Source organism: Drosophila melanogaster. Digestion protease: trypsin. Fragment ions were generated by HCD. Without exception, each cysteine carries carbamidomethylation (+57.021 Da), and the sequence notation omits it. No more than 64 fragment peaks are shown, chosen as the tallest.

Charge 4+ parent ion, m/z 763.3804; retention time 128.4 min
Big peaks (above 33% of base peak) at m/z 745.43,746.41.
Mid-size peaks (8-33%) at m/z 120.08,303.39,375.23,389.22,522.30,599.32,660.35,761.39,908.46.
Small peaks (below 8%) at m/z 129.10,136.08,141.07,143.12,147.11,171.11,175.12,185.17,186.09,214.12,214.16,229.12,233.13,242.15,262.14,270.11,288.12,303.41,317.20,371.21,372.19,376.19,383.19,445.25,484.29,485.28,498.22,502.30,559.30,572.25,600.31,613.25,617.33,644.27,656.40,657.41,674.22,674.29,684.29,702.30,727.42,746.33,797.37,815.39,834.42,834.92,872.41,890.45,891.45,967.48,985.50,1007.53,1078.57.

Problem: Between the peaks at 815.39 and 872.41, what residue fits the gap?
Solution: Measured gap 57.02 versus residue mass 57.02: a match to glycine (G).

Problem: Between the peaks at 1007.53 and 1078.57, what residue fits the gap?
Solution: A gap of 71.04 fits alanine (A), residue mass 71.04.

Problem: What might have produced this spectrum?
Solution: ADTLDDAIGIVNANPYGNGTAVFTTNGAAAR 99%

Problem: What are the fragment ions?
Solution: 175.12: y1 | 317.20: y3 | 445.25: y5 | 559.30: y6 | 660.35: y7 | 761.39: y8 | 908.46: y9 | 1007.53: y10 | 1078.57: y11 | 834.42: y17++ | 288.12: b3 | 702.30: b7 | 815.39: b8 | 872.41: b9 | 985.50: b10 | 371.21: y4-NH3 | 372.19: y8-H2O++ | 890.45: y9-H2O | 270.11: b3-H2O | 383.19: b4-H2O | 498.22: b5-H2O | 613.25: b6-H2O | 684.29: b7-H2O | 797.37: b8-H2O | 967.48: b10-H2O | 214.12: internal AAA | 242.15: internal AIG | 120.08: imm F | 136.08: imm Y | 834.92: y17++ iso1